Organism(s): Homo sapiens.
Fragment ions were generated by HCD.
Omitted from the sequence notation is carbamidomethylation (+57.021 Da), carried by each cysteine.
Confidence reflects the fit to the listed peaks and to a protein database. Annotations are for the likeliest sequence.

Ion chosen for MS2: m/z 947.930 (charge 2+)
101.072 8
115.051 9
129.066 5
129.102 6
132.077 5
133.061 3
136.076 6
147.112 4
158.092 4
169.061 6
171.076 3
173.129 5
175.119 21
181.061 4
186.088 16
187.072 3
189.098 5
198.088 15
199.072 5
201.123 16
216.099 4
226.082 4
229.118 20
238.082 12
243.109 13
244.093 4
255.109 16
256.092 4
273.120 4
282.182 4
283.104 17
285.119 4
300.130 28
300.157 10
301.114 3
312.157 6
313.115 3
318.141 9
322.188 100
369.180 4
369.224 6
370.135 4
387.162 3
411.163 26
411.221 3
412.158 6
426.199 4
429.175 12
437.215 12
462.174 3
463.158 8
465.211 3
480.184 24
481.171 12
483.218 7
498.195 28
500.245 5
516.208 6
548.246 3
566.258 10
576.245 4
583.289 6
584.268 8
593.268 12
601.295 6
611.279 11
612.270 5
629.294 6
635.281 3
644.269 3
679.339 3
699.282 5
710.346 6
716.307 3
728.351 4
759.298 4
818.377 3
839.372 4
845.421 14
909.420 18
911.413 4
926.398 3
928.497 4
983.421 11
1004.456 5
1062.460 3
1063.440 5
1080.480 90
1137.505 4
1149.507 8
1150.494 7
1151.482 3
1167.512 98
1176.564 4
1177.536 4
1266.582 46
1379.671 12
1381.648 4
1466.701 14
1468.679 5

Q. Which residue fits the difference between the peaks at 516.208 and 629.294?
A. The gap equals 113.086 and corresponds to leucine or isoleucine (L/I), which has a residue mass of 113.084.

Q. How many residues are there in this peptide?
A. 18 residues.

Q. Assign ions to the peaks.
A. y1 = 175.12, y2 = 322.19, y3 = 437.22, y4 = 566.26, y5 = 679.34, y6 = 839.37, y7 = 926.40, y8 = 983.42, y9 = 1080.48, y10 = 1167.51, y10²⁺ = 584.27, y11 = 1266.58, y12 = 1379.67, y13 = 1466.70, b2 = 187.07, b3 = 244.09, b4 = 301.11, b5 = 429.18, b6 = 516.21, b7 = 629.29, b8 = 728.35, y1-NH3 = 158.09, y4-H2O = 548.25, y9-H2O = 1062.46, y9-NH3 = 1063.44, y10-H2O = 1149.51, y10-NH3 = 1150.49, b2-H2O = 169.06, b3-H2O = 226.08, b4-H2O = 283.10, b5-H2O = 411.16, b6-H2O = 498.20, b7-H2O = 611.28, b7-NH3 = 612.27, b8-H2O = 710.35, a3 = 216.10, a4 = 273.12, a7 = 601.30, int(GG) = 115.05, int(SL-CO) = 173.13, int(GQ) = 186.09, int(SL) = 201.12, int(GGQ) = 243.11, int(GGGQ) = 300.13, int(PGSCLE) = 644.27, Q immonium = 101.07

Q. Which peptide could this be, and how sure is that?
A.
#1 EGGGQSLVSPGSCLEDFR (99%)

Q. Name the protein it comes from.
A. Collagen alpha-2(IV) chain (COL4A2, P08572), residues 1634 to 1651 (not unique: other genes encoding it, 1).

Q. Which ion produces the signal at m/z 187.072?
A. The signal at m/z 187.072 is annotated b2: the first 2 residues (EG), charge 1+.

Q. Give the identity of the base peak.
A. The identity of the m/z 322.188 peak is y2: the last 2 residues (FR), charge 1+.

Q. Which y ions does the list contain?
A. y1, y2, y3, y4, y5, y6, y7, y8, y9, y10, y11, y12 and y13.